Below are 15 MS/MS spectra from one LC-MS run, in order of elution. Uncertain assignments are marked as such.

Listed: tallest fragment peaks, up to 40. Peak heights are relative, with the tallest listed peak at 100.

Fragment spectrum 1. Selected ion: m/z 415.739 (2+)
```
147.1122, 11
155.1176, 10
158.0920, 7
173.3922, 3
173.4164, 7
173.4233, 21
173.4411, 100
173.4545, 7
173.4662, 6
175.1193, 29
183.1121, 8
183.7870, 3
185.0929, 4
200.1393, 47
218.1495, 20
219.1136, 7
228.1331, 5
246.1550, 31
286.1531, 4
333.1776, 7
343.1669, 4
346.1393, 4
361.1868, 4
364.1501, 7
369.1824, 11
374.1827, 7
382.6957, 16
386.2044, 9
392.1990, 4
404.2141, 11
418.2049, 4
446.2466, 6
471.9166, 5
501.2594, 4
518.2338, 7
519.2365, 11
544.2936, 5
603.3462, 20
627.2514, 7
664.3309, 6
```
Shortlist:
1. NIAKADAK	98%
Chemical formula: C35H63N11O12 | Cleavages seen: 5 of 7 | Protein match: 3-hydroxyacyl-[acyl-carrier-protein] dehydratase FabZ (fabZ, Q18CL9) | Organism: Clostridioides difficile | Precursor neutral mass: 829.463 Da
What each peak is: 147.11 [y1], 218.15 [y2], 333.18 [y3], 404.21 [y4], 603.35 [y6], 228.13 [b2], 386.20 [y4-H2O], 200.14 [a2]

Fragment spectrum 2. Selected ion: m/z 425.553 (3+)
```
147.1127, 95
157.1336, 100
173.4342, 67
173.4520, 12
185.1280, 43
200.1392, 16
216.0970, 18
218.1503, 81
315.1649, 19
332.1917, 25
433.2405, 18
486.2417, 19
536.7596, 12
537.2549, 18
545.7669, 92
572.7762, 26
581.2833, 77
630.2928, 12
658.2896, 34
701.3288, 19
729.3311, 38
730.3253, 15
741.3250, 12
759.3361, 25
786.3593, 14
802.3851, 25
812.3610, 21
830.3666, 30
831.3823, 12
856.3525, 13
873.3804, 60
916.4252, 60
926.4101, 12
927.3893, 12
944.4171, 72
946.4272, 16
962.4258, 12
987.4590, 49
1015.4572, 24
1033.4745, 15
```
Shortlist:
1. LAGSNRNETNAK	99%
Chemical formula: C50H87N19O20 | Cleavages seen: 6 of 11 | Protein match: Cell surface protein cwp84 (cwp84, Q183M1) | Organism: Clostridioides difficile | Precursor neutral mass: 1273.637 Da
What each peak is: 147.11 [y1], 218.15 [y2], 332.19 [y3], 433.24 [y4], 545.77 [y10++], 581.28 [y11++], 185.13 [b2], 200.14 [y2-H2O], 315.16 [y3-NH3], 536.76 [y10-H2O++], 537.25 [y10-NH3++], 572.78 [y11-NH3++], 157.13 [a2], 216.10 [int. TN]

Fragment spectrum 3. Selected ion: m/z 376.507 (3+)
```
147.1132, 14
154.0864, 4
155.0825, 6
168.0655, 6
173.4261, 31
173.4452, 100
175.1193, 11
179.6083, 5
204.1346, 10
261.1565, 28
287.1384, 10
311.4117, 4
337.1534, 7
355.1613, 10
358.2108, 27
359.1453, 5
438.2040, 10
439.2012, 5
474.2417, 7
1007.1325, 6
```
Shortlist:
1. EKDM[+15.9949]YSPGGK	90%
Chemical formula: C47H74N12O18S | Cleavages seen: 4 of 9 | Protein match: Iron-sulfur protein (CD630_09980, Q18AK0) | Organism: Clostridioides difficile | Precursor neutral mass: 1126.499 Da
What each peak is: 147.11 [y1], 204.13 [y2], 261.16 [y3], 358.21 [y4], 179.61 [y4++], 355.16 [b3-H2O]

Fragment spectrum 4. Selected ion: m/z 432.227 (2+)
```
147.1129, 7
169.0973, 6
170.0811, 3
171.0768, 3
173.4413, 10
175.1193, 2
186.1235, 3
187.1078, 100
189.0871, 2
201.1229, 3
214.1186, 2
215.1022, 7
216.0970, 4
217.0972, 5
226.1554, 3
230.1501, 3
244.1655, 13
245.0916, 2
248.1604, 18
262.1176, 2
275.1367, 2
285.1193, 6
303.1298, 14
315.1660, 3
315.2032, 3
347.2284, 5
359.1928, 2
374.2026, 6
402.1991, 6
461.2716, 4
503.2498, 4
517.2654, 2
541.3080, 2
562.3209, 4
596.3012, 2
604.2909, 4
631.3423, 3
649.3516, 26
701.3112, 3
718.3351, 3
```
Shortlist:
1. DVSTNVTK	98%
Chemical formula: C35H62N10O15 | Cleavages seen: 6 of 7 | Protein match: Endonuclease MutS2 (mutS2, Q189Q3) | Organism: Clostridioides difficile | Precursor neutral mass: 862.439 Da
What each peak is: 147.11 [y1], 248.16 [y2], 347.23 [y3], 461.27 [y4], 562.32 [y5], 649.35 [y6], 215.10 [b2], 230.15 [y2-H2O], 631.34 [y6-H2O], 187.11 [a2], 171.08 [int. ST-H2O], 186.12 [int. NV-CO], 189.09 [int. ST], 201.12 [int. VT], 214.12 [int. NV], 216.10 [int. TN], 285.12 [int. STN-H2O], 303.13 [int. STN], 315.17 [int. TNV], 402.20 [int. VSTN]
Probable co-eluting peptide: FNSSDAPK, charge 2, m/z 433.21; its peaks: 244.17 [y2], 262.12 [b2], 315.20 [y3], 517.27 [y5], 604.29 [y6], 718.34 [y7]

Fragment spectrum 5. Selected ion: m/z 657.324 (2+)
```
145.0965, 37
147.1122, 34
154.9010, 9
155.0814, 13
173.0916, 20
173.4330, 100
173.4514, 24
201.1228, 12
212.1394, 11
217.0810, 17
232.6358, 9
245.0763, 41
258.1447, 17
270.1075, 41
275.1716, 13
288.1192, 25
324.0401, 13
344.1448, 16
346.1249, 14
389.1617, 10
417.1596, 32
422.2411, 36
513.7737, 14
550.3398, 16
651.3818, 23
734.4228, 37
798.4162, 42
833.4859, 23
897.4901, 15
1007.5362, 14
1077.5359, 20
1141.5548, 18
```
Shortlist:
1. ATDEVM[+15.9949]TKFQK	99%
Chemical formula: C56H92N14O20S | Cleavages seen: 9 of 10 | Protein match: Chaperone protein DnaK (dnaK, Q182E8) | Organism: Clostridioides difficile | Precursor neutral mass: 1312.633 Da
What each peak is: 147.11 [y1], 275.17 [y2], 422.24 [y3], 550.34 [y4], 651.38 [y5], 798.42 [y6], 897.49 [y7], 513.77 [y8++], 1141.55 [y9], 173.09 [b2], 288.12 [b3], 417.16 [b4], 258.14 [y2-NH3], 734.42 [y6-CH4SO], 833.49 [y7-CH4SO], 155.08 [b2-H2O], 270.11 [b3-H2O], 145.10 [a2], 217.08 [int. TD], 245.08 [int. DE], 344.14 [int. DEV], 346.12 [int. TDE]

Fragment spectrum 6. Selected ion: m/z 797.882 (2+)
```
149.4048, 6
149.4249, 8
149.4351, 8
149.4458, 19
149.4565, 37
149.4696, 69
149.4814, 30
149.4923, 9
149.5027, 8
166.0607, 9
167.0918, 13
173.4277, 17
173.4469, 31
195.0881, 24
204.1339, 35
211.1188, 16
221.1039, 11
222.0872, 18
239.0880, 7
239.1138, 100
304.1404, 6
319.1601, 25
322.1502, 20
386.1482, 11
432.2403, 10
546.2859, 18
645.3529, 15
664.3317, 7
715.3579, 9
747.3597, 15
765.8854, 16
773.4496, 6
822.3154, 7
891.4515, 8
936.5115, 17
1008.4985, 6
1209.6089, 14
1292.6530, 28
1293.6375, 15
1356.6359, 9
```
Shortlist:
1. THM[+15.9949]GTDYKVNIDGK	99%
Chemical formula: C67H107N19O24S | Cleavages seen: 10 of 13 | Protein match: Chaperone protein DnaK (dnaK, Q182E8) | Organism: Clostridioides difficile | Precursor neutral mass: 1593.749 Da
What each peak is: 204.13 [y2], 319.16 [y3], 432.24 [y4], 546.29 [y5], 645.35 [y6], 773.45 [y7], 936.51 [y8], 1209.61 [y11], 1356.64 [y12], 747.36 [y13++], 239.11 [b2], 386.15 [b3], 822.32 [b7], 1292.65 [y12-CH4SO], 715.36 [y13-CH4SO++], 221.10 [b2-H2O], 322.15 [b3-CH4SO], 211.12 [a2]

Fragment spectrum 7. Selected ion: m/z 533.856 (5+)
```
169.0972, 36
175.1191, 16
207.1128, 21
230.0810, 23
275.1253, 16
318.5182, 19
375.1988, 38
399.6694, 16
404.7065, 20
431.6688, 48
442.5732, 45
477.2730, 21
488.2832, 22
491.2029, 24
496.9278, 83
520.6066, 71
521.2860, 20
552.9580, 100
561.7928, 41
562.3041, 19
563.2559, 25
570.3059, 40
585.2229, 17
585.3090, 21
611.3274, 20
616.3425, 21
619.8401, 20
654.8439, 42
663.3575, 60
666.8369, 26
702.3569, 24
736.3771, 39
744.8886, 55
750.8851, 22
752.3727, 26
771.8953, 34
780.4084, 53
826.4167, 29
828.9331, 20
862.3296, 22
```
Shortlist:
1. YM[+15.9949]HHYNFPAYSVGEARPSRGPGR	90%
Chemical formula: C118H169N37O33S | Cleavages seen: 10 of 22 | Protein match: Polyribonucleotide nucleotidyltransferase (pnp, Q18BI4) | Organism: Clostridioides difficile | Precursor neutral mass: 2664.244 Da
What each peak is: 175.12 [y1], 477.27 [y9++], 318.52 [y9+++], 570.31 [y11++], 619.84 [y12++], 663.36 [y13++], 442.57 [y13+++], 744.89 [y14++], 496.93 [y14+++], 780.41 [y15++], 520.61 [y15+++], 828.93 [y16++], 552.96 [y16+++], 585.22 [b4], 862.33 [b6], 431.67 [b6++], 561.79 [y11-NH3++], 654.84 [y13-NH3++], 736.38 [y14-NH3++], 771.90 [y15-NH3++], 169.10 [int. PA], 275.13 [int. HH]

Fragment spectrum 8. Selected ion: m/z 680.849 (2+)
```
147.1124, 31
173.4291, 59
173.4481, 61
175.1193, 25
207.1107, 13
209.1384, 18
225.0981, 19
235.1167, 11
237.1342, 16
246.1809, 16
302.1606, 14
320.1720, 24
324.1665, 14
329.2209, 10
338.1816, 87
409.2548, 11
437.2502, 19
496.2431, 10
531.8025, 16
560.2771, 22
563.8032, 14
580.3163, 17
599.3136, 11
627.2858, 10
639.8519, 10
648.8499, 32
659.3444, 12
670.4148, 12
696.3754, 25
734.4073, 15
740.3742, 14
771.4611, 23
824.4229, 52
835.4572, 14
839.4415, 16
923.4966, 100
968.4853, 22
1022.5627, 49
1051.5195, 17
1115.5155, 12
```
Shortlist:
1. YAGPHTLVEM[+15.9949]VK	99%
Chemical formula: C61H97N15O18S | Cleavages seen: 9 of 11 | Protein match: Fructose-1,6-bisphosphate aldolase (fba, Q188J1) | Organism: Clostridioides difficile | Precursor neutral mass: 1359.683 Da
What each peak is: 147.11 [y1], 246.18 [y2], 734.41 [y6], 835.46 [y7], 563.80 [y10++], 599.31 [y11++], 627.29 [b6], 740.37 [b7], 839.44 [b8], 968.49 [b9], 1115.52 [b10], 670.41 [y6-CH4SO], 771.46 [y7-CH4SO], 531.80 [y10-CH4SO++], 1051.52 [b10-CH4SO], 207.11 [a2], 648.85 [p-CH4SO++]

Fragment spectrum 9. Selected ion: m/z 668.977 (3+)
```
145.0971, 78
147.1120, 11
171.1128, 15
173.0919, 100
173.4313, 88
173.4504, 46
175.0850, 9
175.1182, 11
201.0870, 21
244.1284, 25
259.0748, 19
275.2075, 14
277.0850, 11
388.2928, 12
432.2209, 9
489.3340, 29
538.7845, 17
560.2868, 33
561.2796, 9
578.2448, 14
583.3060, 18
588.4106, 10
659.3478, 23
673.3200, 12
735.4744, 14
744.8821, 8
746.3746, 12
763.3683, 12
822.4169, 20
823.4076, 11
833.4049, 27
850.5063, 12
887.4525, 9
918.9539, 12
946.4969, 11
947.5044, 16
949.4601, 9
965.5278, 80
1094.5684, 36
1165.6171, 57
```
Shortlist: unassigned
Precursor neutral mass: 2003.909 Da
A peptide near this m/z would explain some peaks: TAAENDFVTLKK, charge 2, m/z 668.86; its peaks: 147.11 [y1], 173.09 [b2], 244.13 [b3], 275.21 [y2], 388.29 [y3], 588.41 [y5], 735.47 [y6], 850.51 [y7]

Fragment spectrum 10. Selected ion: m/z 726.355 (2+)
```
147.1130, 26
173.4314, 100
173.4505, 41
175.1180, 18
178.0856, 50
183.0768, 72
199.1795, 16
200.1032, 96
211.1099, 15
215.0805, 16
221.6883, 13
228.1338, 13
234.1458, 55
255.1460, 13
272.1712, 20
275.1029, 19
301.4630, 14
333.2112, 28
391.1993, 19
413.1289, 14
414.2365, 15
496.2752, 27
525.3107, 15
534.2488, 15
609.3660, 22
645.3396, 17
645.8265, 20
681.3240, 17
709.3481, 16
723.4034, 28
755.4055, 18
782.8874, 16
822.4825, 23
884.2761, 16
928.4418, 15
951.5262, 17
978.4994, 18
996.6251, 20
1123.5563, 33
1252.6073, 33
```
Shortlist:
1. AQEGDEVNLYVSK	99%
Chemical formula: C62H98N16O24 | Cleavages seen: 10 of 12 | Protein match: non-specific serine/threonine protein kinase (stk, Q182R7) | Organism: Clostridioides difficile | Precursor neutral mass: 1450.695 Da
What each peak is: 147.11 [y1], 234.15 [y2], 333.21 [y3], 496.28 [y4], 609.37 [y5], 723.40 [y6], 822.48 [y7], 951.53 [y8], 1123.56 [y10], 1252.61 [y11], 200.10 [b2], 183.08 [b2-NH3], 228.13 [int. NL], 391.20 [int. NLY]

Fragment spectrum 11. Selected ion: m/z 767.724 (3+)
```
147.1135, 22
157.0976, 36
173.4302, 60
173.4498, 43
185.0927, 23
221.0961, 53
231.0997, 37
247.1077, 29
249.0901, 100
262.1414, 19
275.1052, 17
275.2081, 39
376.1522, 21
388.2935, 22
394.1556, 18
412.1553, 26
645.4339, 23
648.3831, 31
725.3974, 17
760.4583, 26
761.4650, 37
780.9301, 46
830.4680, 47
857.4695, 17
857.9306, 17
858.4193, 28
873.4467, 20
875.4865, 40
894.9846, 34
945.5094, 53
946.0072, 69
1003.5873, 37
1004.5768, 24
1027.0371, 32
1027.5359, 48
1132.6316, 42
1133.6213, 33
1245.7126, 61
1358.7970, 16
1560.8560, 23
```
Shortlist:
1. [-17.0265]-QRVPLAIM[+15.9949]AQKETGM[+15.9949]GIAEDK	50%
Precursor neutral mass: 2300.150 Da
What each peak is: 147.11 [y1], 262.14 [y2], 648.38 [b6], 761.47 [b7]

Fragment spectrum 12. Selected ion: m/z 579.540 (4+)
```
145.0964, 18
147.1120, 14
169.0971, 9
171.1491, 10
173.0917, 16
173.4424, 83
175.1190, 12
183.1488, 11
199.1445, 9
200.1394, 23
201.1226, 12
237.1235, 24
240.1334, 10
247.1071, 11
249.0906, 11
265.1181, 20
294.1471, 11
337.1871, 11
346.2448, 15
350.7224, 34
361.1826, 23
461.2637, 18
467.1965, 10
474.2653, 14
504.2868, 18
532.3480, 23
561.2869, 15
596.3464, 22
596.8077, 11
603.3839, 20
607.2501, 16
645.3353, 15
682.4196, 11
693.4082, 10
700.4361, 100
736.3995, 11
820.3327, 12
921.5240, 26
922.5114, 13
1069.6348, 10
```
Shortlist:
1. ATYTM[+15.9949]IFDHYEQVPASVAKK	90%
Chemical formula: C105H159N25O32S | Cleavages seen: 6 of 19 | Protein match: Elongation factor G (fusA, Q18CF4) | Organism: Clostridioides difficile | Precursor neutral mass: 2314.131 Da
What each peak is: 147.11 [y1], 346.24 [y3], 532.35 [y5], 603.38 [y6], 700.44 [y7], 350.72 [y7++], 173.09 [b2], 682.42 [y7-H2O], 145.10 [a2]

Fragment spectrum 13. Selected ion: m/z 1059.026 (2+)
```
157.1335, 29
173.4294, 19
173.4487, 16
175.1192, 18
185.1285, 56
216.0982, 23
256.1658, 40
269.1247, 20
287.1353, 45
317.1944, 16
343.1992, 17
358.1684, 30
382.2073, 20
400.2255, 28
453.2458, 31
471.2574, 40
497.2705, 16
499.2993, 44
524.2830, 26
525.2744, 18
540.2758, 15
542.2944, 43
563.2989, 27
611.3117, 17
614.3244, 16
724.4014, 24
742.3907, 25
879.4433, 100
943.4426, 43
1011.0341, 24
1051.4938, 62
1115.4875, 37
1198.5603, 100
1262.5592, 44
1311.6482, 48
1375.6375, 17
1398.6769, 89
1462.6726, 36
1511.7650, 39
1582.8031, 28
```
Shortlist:
1. ALASQALSIFGDHQDVM[+15.9949]AAR	99%
Chemical formula: C90H145N27O30S | Cleavages seen: 13 of 19 | Protein match: Pyruvate:ferredoxin oxidoreductase (pfo, Q183B6) | Organism: Clostridioides difficile | Precursor neutral mass: 2116.037 Da
What each peak is: 175.12 [y1], 317.19 [y3], 563.30 [y5], 943.44 [y8], 1115.49 [y10], 1262.56 [y11], 1375.64 [y12], 1462.67 [y13], 185.13 [b2], 256.17 [b3], 343.20 [b4], 471.26 [b5], 542.29 [b6], 499.30 [y5-CH4SO], 614.32 [y6-CH4SO], 879.44 [y8-CH4SO], 1051.49 [y10-CH4SO], 1198.56 [y11-CH4SO], 1311.65 [y12-CH4SO], 1398.68 [y13-CH4SO], 1511.77 [y14-CH4SO], 1582.80 [y15-CH4SO], 453.25 [b5-H2O], 524.28 [b6-H2O], 525.27 [b6-NH3], 724.40 [b8-H2O], 157.13 [a2], 216.10 [int. SQ], 269.12 [int. ASQ-H2O], 287.14 [int. ASQ]

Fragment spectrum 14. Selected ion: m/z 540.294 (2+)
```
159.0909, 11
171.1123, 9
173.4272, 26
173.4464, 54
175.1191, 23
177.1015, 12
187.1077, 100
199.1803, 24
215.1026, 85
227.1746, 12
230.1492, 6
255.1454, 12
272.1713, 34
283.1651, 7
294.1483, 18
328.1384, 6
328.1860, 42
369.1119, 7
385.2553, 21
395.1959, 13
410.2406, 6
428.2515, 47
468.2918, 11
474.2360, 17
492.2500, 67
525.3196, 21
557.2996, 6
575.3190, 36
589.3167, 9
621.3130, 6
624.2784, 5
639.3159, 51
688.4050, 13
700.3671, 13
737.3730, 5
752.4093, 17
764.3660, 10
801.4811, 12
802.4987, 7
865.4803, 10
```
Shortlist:
1. DVLLFPTM[+15.9949]K	99%
Chemical formula: C50H82N10O14S | Cleavages seen: 6 of 8 | Protein match: Lysine--tRNA ligase (lysS, Q181F2) | Organism: Clostridioides difficile | Precursor neutral mass: 1078.573 Da
What each peak is: 294.15 [y2], 395.20 [y3], 492.25 [y4], 639.32 [y5], 752.41 [y6], 865.48 [y7], 215.10 [b2], 328.19 [b3], 230.15 [y2-CH4SO], 428.25 [y4-CH4SO], 474.24 [y4-H2O], 575.32 [y5-CH4SO], 621.31 [y5-H2O], 688.41 [y6-CH4SO], 801.48 [y7-CH4SO], 187.11 [a2], 199.18 [int. LL-CO], 227.17 [int. LL]

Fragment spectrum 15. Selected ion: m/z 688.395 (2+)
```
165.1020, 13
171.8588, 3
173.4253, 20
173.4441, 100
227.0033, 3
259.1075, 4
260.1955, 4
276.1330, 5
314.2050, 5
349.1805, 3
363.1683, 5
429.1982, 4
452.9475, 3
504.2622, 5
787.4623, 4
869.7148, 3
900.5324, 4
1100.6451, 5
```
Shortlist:
1. FQSLLVAIEDLK	99%
Chemical formula: C64H106N14O19 | Cleavages seen: 6 of 11 | Protein match: Aldehyde-alcohol dehydrogenase (adhE1, Q184F6) | Organism: Clostridioides difficile | Precursor neutral mass: 1374.775 Da
What each peak is: 260.20 [y2], 504.26 [y4], 787.46 [y7], 900.53 [y8], 1100.65 [y10], 276.13 [b2], 363.17 [b3], 259.11 [b2-NH3]

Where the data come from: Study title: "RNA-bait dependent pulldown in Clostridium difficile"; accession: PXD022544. Sample origin: Clostridioides difficile 630. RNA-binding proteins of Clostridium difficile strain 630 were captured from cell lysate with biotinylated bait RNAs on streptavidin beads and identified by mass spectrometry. Recorded for this sample: strain: 630; material: cell lysate; extract: RNA-bait pull-down eluate (streptavidin beads). The protease here was trypsin. The measurements used Orbitrap Fusion as the mass spectrometer and HCD for fragmentation.